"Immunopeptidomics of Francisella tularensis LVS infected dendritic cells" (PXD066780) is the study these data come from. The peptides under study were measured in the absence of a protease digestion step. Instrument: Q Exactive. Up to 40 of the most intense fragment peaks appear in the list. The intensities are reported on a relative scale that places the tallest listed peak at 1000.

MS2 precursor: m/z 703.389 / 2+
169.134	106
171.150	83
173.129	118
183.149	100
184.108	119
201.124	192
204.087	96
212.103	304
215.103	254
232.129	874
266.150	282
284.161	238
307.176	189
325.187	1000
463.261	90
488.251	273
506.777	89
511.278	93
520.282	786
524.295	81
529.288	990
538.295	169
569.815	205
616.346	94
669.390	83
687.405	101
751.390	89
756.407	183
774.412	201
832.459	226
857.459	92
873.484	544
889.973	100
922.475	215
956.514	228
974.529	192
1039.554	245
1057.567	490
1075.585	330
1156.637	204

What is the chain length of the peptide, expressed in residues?
Its length is 13 residues.

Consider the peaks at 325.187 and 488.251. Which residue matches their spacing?
The separation is 163.064, consistent with tyrosine (Y) at residue mass 163.063.

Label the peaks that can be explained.
mz,ion
232.129,y2
212.103,b2
325.187,b3
488.251,b4
616.346,b5
774.412,b7
873.484,b8
974.529,b9
1075.585,b10
538.295,b10 2+
215.103,y2-NH3
307.176,b3-H2O
756.407,b7-H2O
956.514,b9-H2O
1057.567,b10-H2O
529.288,b10-H2O 2+
1156.637,b11-H2O
184.108,a2
173.129,VT-CO internal
201.124,VT internal

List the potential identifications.
NPIYKSAVTTVVN
Confidence: high
Alternative assignments: -

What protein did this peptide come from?
Integrin beta-1 (Itgb1, P09055, Mus musculus), residues 780 to 792.

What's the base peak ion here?
The identity of the m/z 325.187 peak is b3: the first 3 residues (NPI), charge 1+.

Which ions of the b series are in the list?
b2, b3, b4, b5, b7, b8, b9 and b10.